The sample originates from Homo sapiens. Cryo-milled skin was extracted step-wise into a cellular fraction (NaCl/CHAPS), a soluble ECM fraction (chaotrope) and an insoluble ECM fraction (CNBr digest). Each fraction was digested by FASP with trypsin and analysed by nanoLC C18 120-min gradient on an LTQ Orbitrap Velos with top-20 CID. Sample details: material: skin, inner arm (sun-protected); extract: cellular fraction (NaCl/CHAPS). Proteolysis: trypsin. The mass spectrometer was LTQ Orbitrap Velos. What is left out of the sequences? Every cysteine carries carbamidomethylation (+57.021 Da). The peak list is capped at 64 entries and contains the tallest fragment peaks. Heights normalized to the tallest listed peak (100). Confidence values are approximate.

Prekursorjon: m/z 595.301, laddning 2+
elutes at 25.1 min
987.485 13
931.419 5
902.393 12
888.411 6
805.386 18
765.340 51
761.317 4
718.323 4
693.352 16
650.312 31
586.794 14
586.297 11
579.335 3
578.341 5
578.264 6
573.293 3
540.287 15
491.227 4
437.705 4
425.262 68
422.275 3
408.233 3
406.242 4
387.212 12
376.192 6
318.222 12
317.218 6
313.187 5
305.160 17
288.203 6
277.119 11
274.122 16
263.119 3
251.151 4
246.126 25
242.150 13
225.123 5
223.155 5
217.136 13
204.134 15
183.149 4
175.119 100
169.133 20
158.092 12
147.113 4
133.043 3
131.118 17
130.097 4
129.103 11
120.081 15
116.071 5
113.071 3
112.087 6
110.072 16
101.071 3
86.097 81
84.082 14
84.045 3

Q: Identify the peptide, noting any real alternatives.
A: YGCIRDHLR - 0.85

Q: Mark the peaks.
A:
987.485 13 [unassigned]
931.419 5 [unassigned]
902.393 12 [b7+]
888.411 6 [unassigned]
805.386 18 [unassigned]
765.340 51 [b6+]
761.317 4 [unassigned]
718.323 4 [unassigned]
693.352 16 [unassigned]
650.312 31 [b5+]
586.794 14 [p-H2O++ isotope]
586.297 11 [p-H2O++]
579.335 3 [unassigned]
578.341 5 [unassigned]
578.264 6 [unassigned]
573.293 3 [unassigned]
540.287 15 [y4+]
491.227 4 [unassigned]
437.705 4 [unassigned]
425.262 68 [y3+]
422.275 3 [unassigned]
408.233 3 [y3-NH3+]
406.242 4 [unassigned]
387.212 12 [unassigned]
376.192 6 [unassigned]
318.222 12 [unassigned]
317.218 6 [unassigned]
313.187 5 [unassigned]
305.160 17 [unassigned]
288.203 6 [y2+]
277.119 11 [unassigned]
274.122 16 [int. CI]
263.119 3 [unassigned]
251.151 4 [int. HL]
246.126 25 [int. CI-CO]
242.150 13 [unassigned]
225.123 5 [unassigned]
223.155 5 [int. HL-CO]
217.136 13 [unassigned]
204.134 15 [unassigned]
183.149 4 [unassigned]
175.119 100 [y1+]
169.133 20 [unassigned]
158.092 12 [y1-NH3+]
147.113 4 [unassigned]
133.043 3 [imm(C(cam))]
131.118 17 [unassigned]
130.097 4 [unassigned]
129.103 11 [unassigned]
120.081 15 [unassigned]
116.071 5 [unassigned]
113.071 3 [unassigned]
112.087 6 [imm(R-NH3)]
110.072 16 [imm(H)]
101.071 3 [unassigned]
86.097 81 [imm(L/I)]
84.082 14 [unassigned]
84.045 3 [unassigned]

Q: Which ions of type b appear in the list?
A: b5, b6 and b7.

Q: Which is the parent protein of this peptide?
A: Cullin-3 (CUL3, Q13618), residues 154 to 162.